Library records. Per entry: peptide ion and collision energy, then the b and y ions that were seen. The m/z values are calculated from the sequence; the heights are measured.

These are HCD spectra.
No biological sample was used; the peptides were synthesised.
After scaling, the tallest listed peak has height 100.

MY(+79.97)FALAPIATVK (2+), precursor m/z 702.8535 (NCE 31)
147.113	8	y1
246.181	4	y2
347.229	12	y3
375.077	100	b2
418.266	15	y4
522.146	52	b3
531.350	1	y5
593.183	45	b4
628.403	80	y6
699.440	68	y7
706.267	10	b5
777.304	12	b6
812.524	43	y8
883.561	44	y9
1030.630	55	y10
1273.659	13	y11

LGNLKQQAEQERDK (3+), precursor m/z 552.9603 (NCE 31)
147.113	6	y1
171.113	11	b2
209.624	1	y3++
262.140	1	y2
327.700	5	b6++
338.175	4	y5++
391.730	4	b7++
402.696	4	y6++
418.241	7	y3
427.248	3	b8++
438.215	8	y7++
502.244	6	y8++
526.335	7	b5
547.283	24	y4
566.273	14	y9++
630.321	3	y10++
675.342	22	y5
686.863	2	y11++
698.371	1	b12++
743.884	35	y12++
755.884	6	b13++
772.395	100	y13++
782.452	3	b7
804.385	23	y6
853.489	2	b8
875.422	16	y7
982.532	1	b9
1003.480	7	y8
1131.539	5	y9

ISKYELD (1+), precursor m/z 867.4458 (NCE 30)
247.129	13	y2
329.218	44	b3
492.282	71	b4
621.324	100	b5
667.330	33	y5
734.408	49	b6
754.362	21	y6

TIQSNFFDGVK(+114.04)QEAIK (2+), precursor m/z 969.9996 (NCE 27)
147.113	26	y1
215.139	36	b2
260.197	19	y2
331.234	28	y3
343.198	41	b3
430.230	12	b4
460.277	29	y4
544.273	9	b5
588.335	31	y5
691.341	30	b6
755.388	6	y12++
798.904	17	y13++
830.473	69	y6
862.934	47	y14++
919.476	8	y15++
929.541	10	y7
953.436	19	b8
986.563	94	y8
1101.590	82	y9
1248.658	100	y10
1395.727	55	y11
1509.770	21	y12
1596.802	46	y13
1724.860	10	y14

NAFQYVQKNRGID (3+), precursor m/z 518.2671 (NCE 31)
134.045	3	y1
186.087	22	b2
333.156	7	b3
351.698	3	y6++
415.728	5	y7++
460.251	3	y4
465.262	9	y8++
546.793	44	y9++
574.294	13	y5
610.823	42	y10++
624.278	1	b5
653.836	2	b11++
684.357	100	y11++
702.389	13	y6
719.875	27	y12++
830.448	16	y7
929.516	10	y8
1092.580	9	y9

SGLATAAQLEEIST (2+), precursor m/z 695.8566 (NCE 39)
120.066	85	y1
145.061	12	b2
207.098	88	y2
258.145	100	b3
329.182	23	b4
430.230	15	b5
501.267	20	b6
572.304	18	b7
700.362	16	b8
813.446	12	b9
942.489	4	b10

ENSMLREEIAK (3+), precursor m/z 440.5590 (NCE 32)
147.113	63	y1
218.150	41	y2
331.234	12	y3
373.214	33	y6++
429.756	100	y7++
460.277	5	y4
495.276	29	y8++
538.792	57	y9++
589.319	6	y5
595.814	10	y10++
745.420	2	y6
858.504	3	y7

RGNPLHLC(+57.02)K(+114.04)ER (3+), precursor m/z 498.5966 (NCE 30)
175.119	15	y1
213.116	4	b4++
304.162	5	y2
328.173	62	b3
338.188	70	b6++
353.669	2	y4++
394.730	9	b7++
410.211	10	y5++
425.226	4	b4
474.745	4	b8++
478.740	44	y6++
538.310	100	b5
546.299	15	y3
583.809	6	y8++
660.336	6	b10++
669.341	9	y10++
675.369	24	b6
706.330	73	y4
819.414	84	y5
956.473	43	y6

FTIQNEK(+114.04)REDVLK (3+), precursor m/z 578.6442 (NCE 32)
147.113	17	y1
249.123	21	b2
260.197	13	y2
359.265	9	y3
474.292	3	y4
490.266	2	b4
501.291	6	y7++
565.812	3	y8++
566.299	2	b8++
622.833	28	y9++
686.863	55	y10++
688.334	2	b10++
743.405	100	y11++
793.928	54	y12++
1001.574	3	y7
1130.616	2	y8
1244.659	6	y9

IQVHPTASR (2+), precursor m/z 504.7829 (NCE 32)
175.119	3	y1
242.150	40	b2
266.148	2	y5++
333.188	1	y3
334.677	24	y6++
341.218	9	b3
384.212	8	y7++
434.236	3	y4
448.241	7	y8++
478.277	11	b4
531.289	100	y5
668.347	36	y6
767.416	33	y7
895.474	2	y8

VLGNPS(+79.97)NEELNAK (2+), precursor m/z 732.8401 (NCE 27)
147.113	19	y1
213.160	52	b2
218.150	10	y2
270.181	18	b3
332.193	16	y3
384.224	60	b4
445.277	14	y4
541.232	100	y9++
574.320	10	y5
598.253	17	y10++
626.764	10	y11++
683.306	25	y12++
817.405	8	y7
1081.456	60	y9
1252.521	32	y11

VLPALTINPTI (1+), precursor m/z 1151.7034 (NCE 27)
310.213	9	b3
330.202	69	y3
381.250	54	b4
444.245	78	y4
494.334	43	b5
595.381	100	b6
708.465	42	b7
822.508	71	b8
939.551	89	y9